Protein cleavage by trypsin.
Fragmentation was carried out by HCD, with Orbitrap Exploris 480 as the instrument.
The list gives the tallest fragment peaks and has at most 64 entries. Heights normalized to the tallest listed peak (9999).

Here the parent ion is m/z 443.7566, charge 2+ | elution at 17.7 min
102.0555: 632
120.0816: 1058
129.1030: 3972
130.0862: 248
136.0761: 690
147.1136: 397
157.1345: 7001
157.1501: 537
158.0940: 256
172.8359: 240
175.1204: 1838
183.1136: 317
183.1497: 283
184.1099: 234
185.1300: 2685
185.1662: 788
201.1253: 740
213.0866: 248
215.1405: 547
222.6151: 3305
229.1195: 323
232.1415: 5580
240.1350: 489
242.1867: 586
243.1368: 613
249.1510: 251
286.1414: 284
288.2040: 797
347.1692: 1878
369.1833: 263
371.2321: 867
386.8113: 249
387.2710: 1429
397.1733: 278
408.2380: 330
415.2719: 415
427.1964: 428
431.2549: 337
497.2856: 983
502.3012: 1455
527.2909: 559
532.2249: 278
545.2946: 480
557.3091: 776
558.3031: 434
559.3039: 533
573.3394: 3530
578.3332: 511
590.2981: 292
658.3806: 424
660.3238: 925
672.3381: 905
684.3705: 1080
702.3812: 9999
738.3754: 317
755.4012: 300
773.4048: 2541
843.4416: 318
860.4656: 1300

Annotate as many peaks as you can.
y1 at 175.1204 | y2 at 288.2040 | y3 at 387.2710 | y4 at 502.3012 | y5 at 573.3394 | y6 at 702.3812 | y7²⁺ at 408.2380 | b2 at 185.1300 | y1-NH3 at 158.0940 | y4-NH3²⁺ at 243.1368 | y6-H2O at 684.3705 | a2 at 157.1345 | int ADV at 286.1414 | immonium E at 102.0555

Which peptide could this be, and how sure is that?
ALEADVIR
Est. probability: 0.99
Probably co-isolated: LKESSLDLPDGR (3+), giving y2 at 232.1415 | b2 at 242.1867 | y3 at 347.1692 | b3 at 371.2321 | b5 at 545.2946 | y5 at 557.3091 | b6 at 658.3806 | y6 at 672.3381 | b7 at 773.4048